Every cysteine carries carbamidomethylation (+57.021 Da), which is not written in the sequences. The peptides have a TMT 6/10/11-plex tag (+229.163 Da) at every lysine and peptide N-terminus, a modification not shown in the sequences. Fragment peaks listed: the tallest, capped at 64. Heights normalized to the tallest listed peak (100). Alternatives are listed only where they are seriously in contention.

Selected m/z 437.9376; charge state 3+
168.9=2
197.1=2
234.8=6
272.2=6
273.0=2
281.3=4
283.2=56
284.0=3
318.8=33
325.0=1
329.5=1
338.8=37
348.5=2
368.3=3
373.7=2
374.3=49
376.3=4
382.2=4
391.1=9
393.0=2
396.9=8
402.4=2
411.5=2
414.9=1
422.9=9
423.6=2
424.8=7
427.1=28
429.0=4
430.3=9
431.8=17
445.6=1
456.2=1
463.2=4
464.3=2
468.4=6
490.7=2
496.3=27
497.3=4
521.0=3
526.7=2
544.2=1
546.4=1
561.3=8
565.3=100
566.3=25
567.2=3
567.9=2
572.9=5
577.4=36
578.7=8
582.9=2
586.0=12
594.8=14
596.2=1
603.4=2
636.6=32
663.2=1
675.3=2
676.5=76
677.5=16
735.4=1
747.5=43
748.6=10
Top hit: LAYVAPT[Dehydrated]IPR
Certainty: 0.90
Formula: C60[13C]4H103N14[15N]O14
Calculated mass: 1310.7913 Da
Error: -0.3 ppm
Intensity explained: 70%
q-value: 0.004
Source protein: Protein phosphatase 1 regulatory subunit 12A (PPP1R12A, O14974)
Residues: 494-503
Observed mass: 1310.791 Da
Stretches of unproven order: L1-Y3, T7-I8, P9-R10
Fragment ions:
168.9=2 ?
197.1=2 ?
234.8=6 y4^2
272.2=6 y2
273.0=2 ?
281.3=4 ?
283.2=56 y5^2
284.0=3 ?
318.8=33 y6^2
325.0=1 ?
329.5=1 ?
338.8=37 b4^2
348.5=2 ?
368.3=3 ?
373.7=2 ?
374.3=49 b5^2
376.3=4 ?
382.2=4 ?
391.1=9 ?
393.0=2 ?
396.9=8 ?
402.4=2 ?
411.5=2 ?
414.9=1 ?
422.9=9 b6^2
423.6=2 ?
424.8=7 ?
427.1=28 ?
429.0=4 ?
430.3=9 ?
431.8=17 ?
445.6=1 ?
456.2=1 ?
463.2=4 ?
464.3=2 ?
468.4=6 y4
490.7=2 ?
496.3=27 ?
497.3=4 ?
521.0=3 b8^2
526.7=2 ?
544.2=1 ?
546.4=1 ?
561.3=8 ?
565.3=100 y5
566.3=25 y5 iso1
567.2=3 ?
567.9=2 ?
572.9=5 ?
577.4=36 b3
578.7=8 ?
582.9=2 ?
586.0=12 ?
594.8=14 ?
596.2=1 ?
603.4=2 ?
636.6=32 y6
663.2=1 ?
675.3=2 ?
676.5=76 b4
677.5=16 b4 iso1
735.4=1 ?
747.5=43 b5
748.6=10 b5 iso1

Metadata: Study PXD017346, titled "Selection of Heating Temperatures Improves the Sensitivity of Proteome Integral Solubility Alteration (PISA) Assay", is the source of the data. Taxonomy: Homo sapiens. Sample details: material: cell line lysate. The digestion used trypsin. Fragmentation was carried out by CID, with Orbitrap Fusion as the instrument. Expect fragment mass errors of up to 0.5 m/z.